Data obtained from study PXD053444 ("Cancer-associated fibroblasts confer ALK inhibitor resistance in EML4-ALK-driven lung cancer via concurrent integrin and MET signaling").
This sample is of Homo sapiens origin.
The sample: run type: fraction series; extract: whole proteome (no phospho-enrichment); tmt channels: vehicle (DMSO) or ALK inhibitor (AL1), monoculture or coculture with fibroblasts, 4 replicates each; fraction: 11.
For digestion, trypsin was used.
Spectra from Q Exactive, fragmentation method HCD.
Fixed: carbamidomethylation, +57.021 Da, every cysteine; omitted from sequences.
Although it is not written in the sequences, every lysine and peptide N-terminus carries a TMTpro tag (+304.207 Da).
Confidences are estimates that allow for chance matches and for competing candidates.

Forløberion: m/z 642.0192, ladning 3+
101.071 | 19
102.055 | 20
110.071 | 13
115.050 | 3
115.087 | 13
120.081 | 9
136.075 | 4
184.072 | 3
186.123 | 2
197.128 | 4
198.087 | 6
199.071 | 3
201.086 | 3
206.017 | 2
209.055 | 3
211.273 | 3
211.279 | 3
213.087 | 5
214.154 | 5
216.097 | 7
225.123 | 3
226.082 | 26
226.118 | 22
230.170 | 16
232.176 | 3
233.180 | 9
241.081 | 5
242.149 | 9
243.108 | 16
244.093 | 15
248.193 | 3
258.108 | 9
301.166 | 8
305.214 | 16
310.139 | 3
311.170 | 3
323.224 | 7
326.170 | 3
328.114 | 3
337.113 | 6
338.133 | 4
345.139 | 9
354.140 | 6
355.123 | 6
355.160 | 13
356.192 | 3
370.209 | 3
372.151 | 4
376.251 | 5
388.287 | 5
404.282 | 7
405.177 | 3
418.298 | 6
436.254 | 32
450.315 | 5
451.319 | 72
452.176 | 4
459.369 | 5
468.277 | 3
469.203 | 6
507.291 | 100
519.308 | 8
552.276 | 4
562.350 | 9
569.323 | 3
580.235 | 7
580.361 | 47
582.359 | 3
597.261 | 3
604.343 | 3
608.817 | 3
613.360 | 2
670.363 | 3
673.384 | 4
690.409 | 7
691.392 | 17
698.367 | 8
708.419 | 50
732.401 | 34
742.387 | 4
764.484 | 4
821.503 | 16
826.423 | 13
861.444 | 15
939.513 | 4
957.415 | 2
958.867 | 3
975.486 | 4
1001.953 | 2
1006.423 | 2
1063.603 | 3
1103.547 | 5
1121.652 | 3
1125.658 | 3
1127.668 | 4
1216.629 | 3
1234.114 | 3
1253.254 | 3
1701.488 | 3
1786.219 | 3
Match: MAPQENQLQEK
Estimated probability: 99%
Molecular formula: C70[13C]14H140N18[15N]4O26S
Calculated mass: 1923.0381 Da
Error: -1.2 ppm
Share of listed intensity explained: 66%
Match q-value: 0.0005
From protein: DNA repair protein XRCC4 (XRCC4, Q13426)
Residues: 286-296
Taxon: Homo sapiens
Order not shown by the fragments: none
Interpreted peaks: 101.071 = imm. Q, 102.055 = imm. E, 214.154 = int QL-CO, 216.097 = int EN-CO, 226.082 = int EN-H2O, 226.118 = int PQ, 242.149 = int QL, 243.108 = int NQ, 244.093 = int EN, 258.108 = int QE, 305.214 = tag ion, 354.140 = int QEN-H2O, 355.160 = int PQE, 356.192 = int NQL, 370.209 = int QLQ, 372.151 = int QEN, 436.254 = b1+, 451.319 = y1+, 469.203 = int PQEN, 507.291 = b2+, 562.350 = y2-H2O+, 580.361 = y2+, 597.261 = int PQENQ, 604.343 = b3+, 690.409 = y3-H2O+, 691.392 = y3-NH3+, 708.419 = y3+, 732.401 = b4+, 821.503 = y4+, 861.444 = b5+, 975.486 = b6+, 1063.603 = y6+, 1103.547 = b7+, 1216.629 = b8+